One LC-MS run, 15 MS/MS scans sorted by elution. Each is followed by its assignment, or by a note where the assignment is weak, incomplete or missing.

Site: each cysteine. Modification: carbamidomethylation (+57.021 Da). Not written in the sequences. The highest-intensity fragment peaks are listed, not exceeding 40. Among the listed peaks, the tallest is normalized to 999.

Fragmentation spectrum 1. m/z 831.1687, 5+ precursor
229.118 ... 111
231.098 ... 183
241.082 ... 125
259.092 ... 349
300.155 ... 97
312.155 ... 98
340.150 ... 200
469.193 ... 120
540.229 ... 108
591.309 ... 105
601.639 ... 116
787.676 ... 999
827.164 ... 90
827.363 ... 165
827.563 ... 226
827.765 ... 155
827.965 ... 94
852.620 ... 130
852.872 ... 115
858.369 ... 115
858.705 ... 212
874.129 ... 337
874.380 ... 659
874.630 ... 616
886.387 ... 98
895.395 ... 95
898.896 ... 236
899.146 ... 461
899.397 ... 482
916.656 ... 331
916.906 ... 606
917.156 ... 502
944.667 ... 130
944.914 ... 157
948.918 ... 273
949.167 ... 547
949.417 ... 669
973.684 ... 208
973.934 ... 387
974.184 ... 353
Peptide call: EEVEAVSGEHHHHVPDHRHQGHRDEEEDEDVSTER isolated at M+2
Assignment confidence: 60%
Peak annotations:
591.309: y5+
540.229: y9++
787.676: y19+++
858.369: y21+++
259.092: b2+
895.395: b16++
241.082: b2-H2O+
340.150: b3-H2O+
469.193: b4-H2O+
886.387: b16-H2O++
231.098: a2+
827.164: precursor-H2O^5
827.363: precursor-NH3^5
300.155: internal VEA
312.155: internal VPD
827.563: precursor-NH3^5 13C
827.765: precursor-NH3^5 13C2
827.965: precursor-NH3^5 13C3
858.705: y21+++ 13C

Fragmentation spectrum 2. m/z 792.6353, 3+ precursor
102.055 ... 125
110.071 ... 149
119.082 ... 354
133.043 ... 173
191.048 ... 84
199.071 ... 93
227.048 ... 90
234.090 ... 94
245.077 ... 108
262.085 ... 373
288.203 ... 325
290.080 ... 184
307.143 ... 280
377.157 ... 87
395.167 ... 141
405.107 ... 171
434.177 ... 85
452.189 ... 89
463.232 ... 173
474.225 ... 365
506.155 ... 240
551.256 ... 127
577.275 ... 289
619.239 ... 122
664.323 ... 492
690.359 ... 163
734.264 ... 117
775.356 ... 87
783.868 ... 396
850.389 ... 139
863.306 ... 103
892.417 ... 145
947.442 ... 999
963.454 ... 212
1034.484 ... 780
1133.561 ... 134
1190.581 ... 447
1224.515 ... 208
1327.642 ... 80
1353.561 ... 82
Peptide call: TCQ(+0.98)DIDECADSEACGEARCK
Assignment confidence: 80%
Peak annotations:
307.143: y2+
1353.561: y12+
262.085: b2+
506.155: b4+
619.239: b5+
734.264: b6+
863.306: b7+
234.090: a2+
102.055: imm E
133.043: imm C(cam)

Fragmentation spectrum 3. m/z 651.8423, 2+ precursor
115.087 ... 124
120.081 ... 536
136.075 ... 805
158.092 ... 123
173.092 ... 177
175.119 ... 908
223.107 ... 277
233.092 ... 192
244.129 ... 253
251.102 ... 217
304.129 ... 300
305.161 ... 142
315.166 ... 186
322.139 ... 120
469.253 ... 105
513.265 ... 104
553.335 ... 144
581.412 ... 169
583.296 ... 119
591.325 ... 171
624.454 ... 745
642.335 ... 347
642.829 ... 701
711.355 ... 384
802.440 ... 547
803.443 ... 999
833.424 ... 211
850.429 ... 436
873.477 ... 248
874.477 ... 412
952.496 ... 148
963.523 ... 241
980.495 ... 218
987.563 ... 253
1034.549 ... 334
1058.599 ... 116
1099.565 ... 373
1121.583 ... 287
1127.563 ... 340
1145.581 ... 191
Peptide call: YSALRQNFFR isolated at M+1
Assignment confidence: 99%
Calculated mass: 1300.6677 Da; Matched intensity: 63%
Peak annotations:
175.119: y1+
469.253: y3+
583.296: y4+
711.355: y5+
251.102: b2+
322.139: b3+
591.325: b5+
833.424: b7+
980.495: b8+
1127.563: b9+
158.092: y1-NH3+
305.161: y2-NH3+
850.429: y6-NH3+
963.523: y7-NH3+
1034.549: y8-NH3+
1121.583: y9-NH3+
233.092: b2-H2O+
304.129: b3-H2O+
223.107: a2+
952.496: a8+
1099.565: a9+
642.335: precursor-H2O++
642.829: precursor-NH3++
120.081: imm F
136.075: imm Y

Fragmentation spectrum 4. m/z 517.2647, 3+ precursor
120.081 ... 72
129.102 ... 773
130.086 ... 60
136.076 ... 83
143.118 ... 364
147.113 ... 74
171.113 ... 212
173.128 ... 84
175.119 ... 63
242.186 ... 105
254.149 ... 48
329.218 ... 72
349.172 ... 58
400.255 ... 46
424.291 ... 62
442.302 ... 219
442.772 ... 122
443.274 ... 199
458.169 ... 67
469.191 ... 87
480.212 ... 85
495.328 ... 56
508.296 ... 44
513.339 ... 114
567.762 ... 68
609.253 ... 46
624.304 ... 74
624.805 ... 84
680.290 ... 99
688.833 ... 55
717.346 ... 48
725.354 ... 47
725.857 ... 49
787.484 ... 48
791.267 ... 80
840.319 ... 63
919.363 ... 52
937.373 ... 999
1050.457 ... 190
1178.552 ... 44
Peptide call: VASLKIPCAEMSDK isolated at M+1
Assignment confidence: 99%
Calculated mass: 1547.7688 Da; Matched intensity: 73%
Peak annotations:
147.113: y1+
349.172: y3+
480.212: y4+
609.253: y5+
680.290: y6+
840.319: y7+
937.373: y8+
469.191: y8++
1050.457: y9+
1178.552: y10+
725.354: y13++
171.113: b2+
129.102: y1-H2O+
130.086: y1-NH3+
919.363: y8-H2O+
143.118: a2+
242.186: internal LK
329.218: internal SLK
400.255: internal ASLK
442.302: internal SLKI
458.169: internal PCAE
725.857: y13++ 13C

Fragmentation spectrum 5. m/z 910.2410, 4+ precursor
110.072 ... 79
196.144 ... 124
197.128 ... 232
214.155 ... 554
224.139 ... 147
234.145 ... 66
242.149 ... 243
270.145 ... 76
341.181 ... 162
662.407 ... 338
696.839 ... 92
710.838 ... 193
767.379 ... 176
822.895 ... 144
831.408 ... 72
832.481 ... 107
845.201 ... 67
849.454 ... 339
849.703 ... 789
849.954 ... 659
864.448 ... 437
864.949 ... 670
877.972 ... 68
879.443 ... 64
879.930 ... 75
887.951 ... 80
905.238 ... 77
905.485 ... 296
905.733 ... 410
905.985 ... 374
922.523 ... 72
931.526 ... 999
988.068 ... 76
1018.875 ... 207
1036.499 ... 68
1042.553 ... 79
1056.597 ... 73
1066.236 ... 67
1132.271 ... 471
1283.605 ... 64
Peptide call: QLPTAAPDKTEVTGDHIPTPQDLPQRKPSLVASK isolated at M+2
Assignment confidence: 90%
Calculated mass: 3634.9319 Da; Matched intensity: 68%
Peak annotations:
234.145: y2+
662.407: y12++
832.481: y15++
931.526: y17++
988.068: y18++
1056.597: y19++
905.485: y25+++
1018.875: y28+++
1042.553: y29+++
1066.236: y30+++
1132.271: y32+++
849.454: y32++++
242.149: b2+
831.408: b16++
887.951: b17++
922.523: y17-H2O++
224.139: b2-H2O+
822.895: b16-NH3++
879.443: b17-NH3++
214.155: a2+
905.238: precursor-H2O++++
270.145: internal PTA
341.181: internal PDK
110.072: imm H
849.703: y32++++ 13C
849.954: y32++++ 13C2

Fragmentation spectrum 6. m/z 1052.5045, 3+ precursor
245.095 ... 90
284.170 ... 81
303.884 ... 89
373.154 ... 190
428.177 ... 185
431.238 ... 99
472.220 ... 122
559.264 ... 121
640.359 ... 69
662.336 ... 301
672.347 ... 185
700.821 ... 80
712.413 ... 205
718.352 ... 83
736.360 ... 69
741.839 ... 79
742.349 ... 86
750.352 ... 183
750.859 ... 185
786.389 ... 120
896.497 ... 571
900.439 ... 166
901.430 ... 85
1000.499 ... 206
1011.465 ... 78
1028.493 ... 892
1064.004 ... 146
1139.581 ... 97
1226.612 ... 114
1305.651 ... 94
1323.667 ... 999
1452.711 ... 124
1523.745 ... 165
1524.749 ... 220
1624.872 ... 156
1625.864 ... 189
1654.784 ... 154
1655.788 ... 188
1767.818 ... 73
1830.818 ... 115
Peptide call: MREAALNNQPM(+15.99)QVMAEPSNEPSPALFHK isolated at M+2
Assignment confidence: 90%
Other contenders: MREAALNNQP(+15.99)MQVMAEPSNEPSPALFHK isolated at M+2 (5%)
Calculated mass: 3152.4842 Da; Matched intensity: 86%
Peak annotations (first sequence):
284.170: y2+
431.238: y3+
712.413: y6+
896.497: y8+
1139.581: y10+
1226.612: y11+
1323.667: y12+
662.336: y12++
1452.711: y13+
1523.745: y14+
1654.784: y15+
559.264: b5+
672.347: b6+
786.389: b7+
900.439: b8+
1028.493: b9+
700.821: b12++
750.352: b13++
1830.818: b16+
1305.651: y12-H2O+
1011.465: b9-NH3+
741.839: b13-NH3++
1000.499: a9+
245.095: internal PM(+15.99)
373.154: internal QPM(+15.99)
428.177: internal EPSN
472.220: internal PM(+15.99)QV
750.859: b13++ 13C
1524.749: y14+ 13C
1655.788: y15+ 13C

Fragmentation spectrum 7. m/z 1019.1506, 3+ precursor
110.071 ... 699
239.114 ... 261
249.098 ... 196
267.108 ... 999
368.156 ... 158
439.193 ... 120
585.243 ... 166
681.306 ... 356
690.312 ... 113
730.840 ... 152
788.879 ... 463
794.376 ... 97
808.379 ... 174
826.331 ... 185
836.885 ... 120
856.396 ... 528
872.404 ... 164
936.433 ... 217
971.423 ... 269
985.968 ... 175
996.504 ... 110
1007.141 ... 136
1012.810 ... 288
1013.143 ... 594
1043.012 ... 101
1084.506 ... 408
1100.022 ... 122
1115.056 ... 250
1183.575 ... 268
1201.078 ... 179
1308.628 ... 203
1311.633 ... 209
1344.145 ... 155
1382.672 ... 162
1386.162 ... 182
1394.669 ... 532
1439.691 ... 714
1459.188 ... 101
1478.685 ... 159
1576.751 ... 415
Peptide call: HETASQGDTHTLTVHGAQVLDSAIYSCR isolated at M+1
Assignment confidence: 99%
Calculated mass: 3053.4261 Da; Matched intensity: 96%
Peak annotations:
585.243: y4+
856.396: y7+
971.423: y8+
1084.506: y9+
1183.575: y10+
1311.633: y11+
1382.672: y12+
1439.691: y13+
1576.751: y14+
788.879: y14++
1115.056: y20++
1201.078: y22++
1308.628: y24++
1344.145: y25++
1394.669: y26++
1459.188: y27++
267.108: b2+
368.156: b3+
439.193: b4+
826.331: b8+
690.312: b13++
1478.685: b14+
808.379: b15++
836.885: b16++
872.404: b17++
936.433: b18++
985.968: b19++
1100.022: b21++
681.306: y5-NH3+
1386.162: y26-NH3++
249.098: b2-H2O+
730.840: b14-H2O++
239.114: a2+
1012.810: precursor-H2O+++
1013.143: precursor-NH3+++
110.071: imm H

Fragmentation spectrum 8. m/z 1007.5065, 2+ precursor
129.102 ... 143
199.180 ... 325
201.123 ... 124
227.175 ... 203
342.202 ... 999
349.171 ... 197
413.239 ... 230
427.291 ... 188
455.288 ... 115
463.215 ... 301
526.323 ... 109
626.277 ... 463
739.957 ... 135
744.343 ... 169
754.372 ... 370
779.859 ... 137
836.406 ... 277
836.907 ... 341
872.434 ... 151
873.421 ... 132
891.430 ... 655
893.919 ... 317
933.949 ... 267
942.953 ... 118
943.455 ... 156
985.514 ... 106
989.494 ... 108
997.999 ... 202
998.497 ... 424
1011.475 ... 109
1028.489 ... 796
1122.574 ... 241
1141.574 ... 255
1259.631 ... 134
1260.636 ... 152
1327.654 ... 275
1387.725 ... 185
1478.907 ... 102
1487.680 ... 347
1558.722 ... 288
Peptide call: LLDIACWIHHKYNSDK isolated at M+1
Assignment confidence: 99%
Calculated mass: 2011.9938 Da; Matched intensity: 92%
Peak annotations:
349.171: y3+
463.215: y4+
626.277: y5+
754.372: y6+
891.430: y7+
1028.489: y8+
1141.574: y9+
1327.654: y10+
1487.680: y11+
744.343: y11++
1558.722: y12+
779.859: y12++
836.406: y13++
893.919: y14++
227.175: b2+
342.202: b3+
455.288: b4+
526.323: b5+
872.434: b7+
985.514: b8+
1122.574: b9+
1259.631: b10+
1387.725: b11+
933.949: b15++
129.102: y1-H2O+
873.421: y7-H2O+
199.180: a2+
427.291: a4+
997.999: precursor-H2O++
998.497: precursor-NH3++
413.239: internal LDIA
836.907: y13++ 13C
1260.636: b10+ 13C

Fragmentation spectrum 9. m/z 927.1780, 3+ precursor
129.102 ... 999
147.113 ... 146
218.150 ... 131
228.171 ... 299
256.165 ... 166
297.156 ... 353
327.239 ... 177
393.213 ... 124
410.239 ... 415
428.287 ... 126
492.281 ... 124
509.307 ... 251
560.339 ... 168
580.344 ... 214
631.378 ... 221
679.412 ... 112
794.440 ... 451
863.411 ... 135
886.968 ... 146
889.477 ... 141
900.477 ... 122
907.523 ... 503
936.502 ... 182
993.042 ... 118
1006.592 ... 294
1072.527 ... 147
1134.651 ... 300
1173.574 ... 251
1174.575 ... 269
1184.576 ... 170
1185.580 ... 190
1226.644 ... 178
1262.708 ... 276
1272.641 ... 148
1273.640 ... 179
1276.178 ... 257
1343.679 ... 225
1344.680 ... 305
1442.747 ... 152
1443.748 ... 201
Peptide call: VKVGNEYVTKGQNVQQVIYATGALAK isolated at M+1
Assignment confidence: 90%
Calculated mass: 2777.5076 Da; Matched intensity: 56%
Peak annotations:
147.113: y1+
218.150: y2+
560.339: y6+
631.378: y7+
794.440: y8+
907.523: y9+
1006.592: y10+
1134.651: y11+
1262.708: y12+
1226.644: y23++
1276.178: y24++
228.171: b2+
327.239: b3+
889.477: b8+
886.968: b16++
936.502: b17++
993.042: b18++
129.102: y1-H2O+
256.165: internal ALA
492.281: internal YVTK

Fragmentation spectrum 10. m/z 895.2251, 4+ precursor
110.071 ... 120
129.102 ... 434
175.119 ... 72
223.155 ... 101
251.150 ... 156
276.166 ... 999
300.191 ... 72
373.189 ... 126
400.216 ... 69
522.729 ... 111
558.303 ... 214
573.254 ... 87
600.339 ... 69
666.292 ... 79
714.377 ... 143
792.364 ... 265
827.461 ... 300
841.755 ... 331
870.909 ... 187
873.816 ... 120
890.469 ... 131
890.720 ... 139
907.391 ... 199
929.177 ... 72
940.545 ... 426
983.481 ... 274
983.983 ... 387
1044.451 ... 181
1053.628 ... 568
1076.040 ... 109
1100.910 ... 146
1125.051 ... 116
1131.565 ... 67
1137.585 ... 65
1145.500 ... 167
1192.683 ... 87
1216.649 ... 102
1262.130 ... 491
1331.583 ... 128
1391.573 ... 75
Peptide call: KVGDTVNLLIPFQGKPKPQAIWTHDGCALDTR isolated at M+2
Assignment confidence: 99%
Calculated mass: 3574.8719 Da; Matched intensity: 82%
Peak annotations:
175.119: y1+
276.166: y2+
792.364: y7+
907.391: y8+
1044.451: y9+
522.729: y9++
1145.500: y10+
573.254: y10++
1331.583: y11+
666.292: y11++
870.909: y15++
983.481: y17++
1076.040: y19++
1262.130: y22++
841.755: y22+++
400.216: b4+
600.339: b6+
714.377: b7+
827.461: b8+
940.545: b9+
1053.628: b10+
1100.910: b30+++
1131.565: y20-NH3++
890.469: precursor-NH3++++
373.189: internal PFQ
558.303: internal PFQGK
110.071: imm H
890.720: precursor-NH3++++ 13C
983.983: y17++ 13C

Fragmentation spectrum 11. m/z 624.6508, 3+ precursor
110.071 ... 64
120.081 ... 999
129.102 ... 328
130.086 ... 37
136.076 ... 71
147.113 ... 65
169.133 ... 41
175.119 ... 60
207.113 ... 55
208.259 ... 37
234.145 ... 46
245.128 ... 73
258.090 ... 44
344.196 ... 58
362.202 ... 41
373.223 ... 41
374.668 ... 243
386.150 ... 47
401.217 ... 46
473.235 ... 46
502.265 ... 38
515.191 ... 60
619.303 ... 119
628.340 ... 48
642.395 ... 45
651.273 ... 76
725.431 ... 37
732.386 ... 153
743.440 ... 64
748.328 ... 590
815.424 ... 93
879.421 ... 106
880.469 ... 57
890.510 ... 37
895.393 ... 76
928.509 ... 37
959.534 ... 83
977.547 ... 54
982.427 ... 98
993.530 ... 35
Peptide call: KLPVGFTFSFPCQ(+0.98)QSK
Assignment confidence: 95%
Calculated mass: 1870.9288 Da; Error: +1.0 ppm; Matched intensity: 76%
Peak annotations:
147.113: y1+
234.145: y2+
362.202: y3+
651.273: y5+
748.328: y6+
374.668: y6++
895.393: y7+
982.427: y8+
642.395: b6+
743.440: b7+
890.510: b8+
977.547: b9+
129.102: y1-H2O+
130.086: y1-NH3+
344.196: y3-H2O+
473.235: y4-H2O+
725.431: b7-H2O+
959.534: b9-H2O+
245.128: internal FP
258.090: internal PC
401.217: internal PVGF
502.265: internal PVGFT
515.191: internal PCQ(+0.98)Q
120.081: imm F

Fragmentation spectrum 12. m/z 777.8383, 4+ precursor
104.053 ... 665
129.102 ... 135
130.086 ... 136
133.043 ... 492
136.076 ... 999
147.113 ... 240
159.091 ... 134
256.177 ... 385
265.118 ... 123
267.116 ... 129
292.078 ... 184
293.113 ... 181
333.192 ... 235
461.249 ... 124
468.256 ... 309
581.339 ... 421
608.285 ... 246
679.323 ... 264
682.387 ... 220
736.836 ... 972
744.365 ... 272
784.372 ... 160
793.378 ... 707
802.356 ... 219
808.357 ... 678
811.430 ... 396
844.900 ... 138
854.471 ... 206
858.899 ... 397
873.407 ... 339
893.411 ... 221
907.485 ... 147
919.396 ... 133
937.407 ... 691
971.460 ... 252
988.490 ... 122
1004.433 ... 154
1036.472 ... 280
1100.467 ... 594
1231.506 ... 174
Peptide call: RVPDITECKEEDIMCMYEAEM(+15.99)QWK isolated at M+1
Assignment confidence: 99%
Calculated mass: 3106.3214 Da; Matched intensity: 91%
Peak annotations:
147.113: y1+
333.192: y2+
461.249: y3+
608.285: y4+
808.357: y6+
937.407: y7+
1100.467: y8+
1231.506: y9+
256.177: b2+
468.256: b4+
581.339: b5+
682.387: b6+
811.430: b7+
971.460: b8+
679.323: b11++
736.836: b12++
793.378: b13++
858.899: b14++
1004.433: b16++
129.102: y1-H2O+
130.086: y1-NH3+
744.365: y6-CH4SO+
873.407: y7-CH4SO+
919.396: y7-H2O+
1036.472: y8-CH4SO+
784.372: b13-H2O++
265.118: internal YE-CO
292.078: internal MC
293.113: internal YE
104.053: imm M
133.043: imm C(cam)
136.076: imm Y
159.091: imm W

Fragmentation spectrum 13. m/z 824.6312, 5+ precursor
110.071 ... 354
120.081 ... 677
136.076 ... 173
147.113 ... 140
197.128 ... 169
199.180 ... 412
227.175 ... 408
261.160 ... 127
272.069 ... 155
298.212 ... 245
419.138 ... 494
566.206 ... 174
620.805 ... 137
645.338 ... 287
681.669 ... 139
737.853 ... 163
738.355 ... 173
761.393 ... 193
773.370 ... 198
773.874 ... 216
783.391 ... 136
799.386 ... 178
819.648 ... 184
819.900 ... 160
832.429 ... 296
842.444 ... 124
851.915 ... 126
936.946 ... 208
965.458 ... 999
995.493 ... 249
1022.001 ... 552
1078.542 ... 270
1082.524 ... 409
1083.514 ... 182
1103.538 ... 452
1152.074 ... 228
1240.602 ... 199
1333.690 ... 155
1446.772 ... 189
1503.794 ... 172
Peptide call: ILAFPQRQESYLGPTLFLLGGNSQFVHPSHHPEIMR isolated at M+2
Assignment confidence: 90%
Calculated mass: 4116.1156 Da; Matched intensity: 64%
Peak annotations:
645.338: y5+
1103.538: y9+
1240.602: y10+
620.805: y10++
936.946: y16++
965.458: y17++
1022.001: y18++
681.669: y18+++
1078.542: y19++
1152.074: y20++
227.175: b2+
298.212: b3+
1333.690: b11+
1446.772: b12+
1503.794: b13+
799.386: y13-NH3++
842.444: b15-H2O++
199.180: a2+
261.160: internal LF
110.071: imm H
120.081: imm F
136.076: imm Y

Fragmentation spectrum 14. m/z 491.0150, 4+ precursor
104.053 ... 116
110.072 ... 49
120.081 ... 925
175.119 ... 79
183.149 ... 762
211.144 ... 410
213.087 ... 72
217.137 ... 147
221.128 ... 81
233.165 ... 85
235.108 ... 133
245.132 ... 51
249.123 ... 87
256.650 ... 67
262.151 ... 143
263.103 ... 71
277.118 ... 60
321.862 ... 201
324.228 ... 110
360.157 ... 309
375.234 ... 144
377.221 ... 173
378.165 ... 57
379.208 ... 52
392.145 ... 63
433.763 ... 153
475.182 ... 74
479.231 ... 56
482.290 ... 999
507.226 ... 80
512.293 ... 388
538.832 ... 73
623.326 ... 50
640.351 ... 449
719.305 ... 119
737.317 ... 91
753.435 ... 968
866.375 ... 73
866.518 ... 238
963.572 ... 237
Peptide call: MLDFETFLPILQHISR isolated at M+1
Assignment confidence: 99%
Calculated mass: 1959.0288 Da; Matched intensity: 97%
Peak annotations:
175.119: y1+
262.151: y2+
375.234: y3+
512.293: y4+
256.650: y4++
640.351: y5+
753.435: y6+
377.221: y6++
866.518: y7+
433.763: y7++
963.572: y8+
482.290: y8++
321.862: y8+++
538.832: y9++
245.132: b2+
360.157: b3+
507.226: b4+
737.317: b6+
623.326: y5-NH3+
719.305: b6-H2O+
866.375: b7-H2O+
217.137: a2+
479.231: a4+
183.149: internal LP-CO
211.144: internal LP
221.128: internal TF-CO
235.108: internal DF-CO
249.123: internal TF
263.103: internal DF
277.118: internal FE
324.228: internal LPI
378.165: internal FET
379.208: internal LQH
392.145: internal DFE
104.053: imm M
110.072: imm H
120.081: imm F

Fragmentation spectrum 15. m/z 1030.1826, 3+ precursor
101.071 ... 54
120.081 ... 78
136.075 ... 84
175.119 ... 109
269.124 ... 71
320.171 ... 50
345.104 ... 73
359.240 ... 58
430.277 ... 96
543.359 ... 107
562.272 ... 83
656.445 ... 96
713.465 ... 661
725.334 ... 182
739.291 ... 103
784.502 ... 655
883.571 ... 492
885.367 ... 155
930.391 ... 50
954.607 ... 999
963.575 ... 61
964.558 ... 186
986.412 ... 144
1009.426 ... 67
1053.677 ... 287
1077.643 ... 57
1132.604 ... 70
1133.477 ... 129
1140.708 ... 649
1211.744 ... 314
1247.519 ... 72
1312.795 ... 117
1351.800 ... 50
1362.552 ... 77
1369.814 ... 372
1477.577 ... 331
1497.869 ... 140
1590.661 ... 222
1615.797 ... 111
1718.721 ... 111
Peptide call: YRNQYCTFNDDIQGTASVAVAGLLAALR isolated at M+1
Assignment confidence: 99%
Calculated mass: 3086.5244 Da; Matched intensity: 93%
Peak annotations:
175.119: y1+
359.240: y3+
430.277: y4+
543.359: y5+
656.445: y6+
713.465: y7+
784.502: y8+
883.571: y9+
954.607: y10+
1053.677: y11+
1140.708: y12+
1211.744: y13+
1312.795: y14+
1369.814: y15+
1497.869: y16+
320.171: b2+
562.272: b4+
725.334: b5+
885.367: b6+
986.412: b7+
1133.477: b8+
1247.519: b9+
1362.552: b10+
1477.577: b11+
739.291: b11++
1590.661: b12+
1718.721: b13+
1351.800: y15-H2O+
930.391: b15-NH3++
1009.426: b17-NH3++
345.104: internal NDD
101.071: imm Q
120.081: imm F
136.075: imm Y

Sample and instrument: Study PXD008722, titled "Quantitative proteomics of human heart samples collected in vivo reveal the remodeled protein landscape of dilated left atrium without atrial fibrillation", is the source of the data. Species sampled: Homo sapiens. The sample: material: right atrium biopsy; clinical group: mitral valve regurgitation; fraction: 6. The proteins were cleaved with trypsin. Acquisition details: instrument Q Exactive, fragmentation HCD.